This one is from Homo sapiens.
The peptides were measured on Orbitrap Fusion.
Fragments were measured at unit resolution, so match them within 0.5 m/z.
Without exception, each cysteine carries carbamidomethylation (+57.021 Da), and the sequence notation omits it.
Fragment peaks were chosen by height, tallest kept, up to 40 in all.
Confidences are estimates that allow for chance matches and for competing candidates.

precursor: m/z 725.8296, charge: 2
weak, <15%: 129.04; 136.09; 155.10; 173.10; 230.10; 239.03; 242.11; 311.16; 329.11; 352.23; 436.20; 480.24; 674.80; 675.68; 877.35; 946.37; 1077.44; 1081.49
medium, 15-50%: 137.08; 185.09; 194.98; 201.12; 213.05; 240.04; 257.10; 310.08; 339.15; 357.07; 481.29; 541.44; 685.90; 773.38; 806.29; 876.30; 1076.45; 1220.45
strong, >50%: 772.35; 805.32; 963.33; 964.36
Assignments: {"y1": 185.09, "y6": 805.32, "y7": 876.30, "y8": 963.33, "y9": 1076.45, "y11": 1220.45, "y8-NH3": 946.37, "b2-H2O": 213.05, "b4-H2O": 357.07, "y6+i": 806.29, "y7+i": 877.35, "y8+i": 964.36, "y9+i": 1077.44}
ID: ETGSISAPSECFR(+10) (confidence 99%)
Molecular formula: C53[13C]6H93N13[15N]4O23S | Theoretical neutral mass: 1449.6434 Da | Explained intensity: 47% | Cleavages seen: 6 of 12 | Species: Homo sapiens | Measured neutral mass: 1449.645 Da | Stretches of unproven order: E1-T2, G3-S4, P8-F12